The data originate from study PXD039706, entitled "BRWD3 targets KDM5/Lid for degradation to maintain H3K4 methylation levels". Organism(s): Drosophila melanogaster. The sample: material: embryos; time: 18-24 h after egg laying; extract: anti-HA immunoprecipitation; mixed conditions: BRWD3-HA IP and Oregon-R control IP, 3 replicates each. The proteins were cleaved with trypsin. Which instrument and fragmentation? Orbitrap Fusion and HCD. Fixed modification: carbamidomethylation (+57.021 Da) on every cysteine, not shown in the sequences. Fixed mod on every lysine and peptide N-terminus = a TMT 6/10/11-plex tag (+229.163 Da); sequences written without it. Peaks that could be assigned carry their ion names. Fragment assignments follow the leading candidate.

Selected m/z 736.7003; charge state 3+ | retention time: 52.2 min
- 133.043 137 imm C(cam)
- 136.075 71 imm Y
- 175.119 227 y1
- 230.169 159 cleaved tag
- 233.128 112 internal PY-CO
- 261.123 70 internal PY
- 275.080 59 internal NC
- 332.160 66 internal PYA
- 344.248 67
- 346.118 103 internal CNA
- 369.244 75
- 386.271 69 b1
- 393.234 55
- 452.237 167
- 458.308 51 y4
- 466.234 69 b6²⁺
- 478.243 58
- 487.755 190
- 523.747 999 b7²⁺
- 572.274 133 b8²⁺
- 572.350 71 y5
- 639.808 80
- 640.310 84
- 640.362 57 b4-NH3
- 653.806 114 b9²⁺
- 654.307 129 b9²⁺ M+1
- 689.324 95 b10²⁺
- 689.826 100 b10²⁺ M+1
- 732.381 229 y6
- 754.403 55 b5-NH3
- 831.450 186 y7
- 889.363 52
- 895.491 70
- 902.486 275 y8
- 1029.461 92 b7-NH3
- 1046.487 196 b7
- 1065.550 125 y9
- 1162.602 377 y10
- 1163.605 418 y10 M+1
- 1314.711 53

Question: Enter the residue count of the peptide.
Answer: A total of 17 residues.

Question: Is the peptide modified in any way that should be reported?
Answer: No, nothing to report.

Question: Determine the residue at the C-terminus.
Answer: R = arginine.

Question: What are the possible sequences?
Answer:
1) RPSSNCDPYAVCNAIVR, probability 99%

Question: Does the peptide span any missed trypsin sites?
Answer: Zero.

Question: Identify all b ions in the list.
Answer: b1, b6, b7, b8, b9 and b10.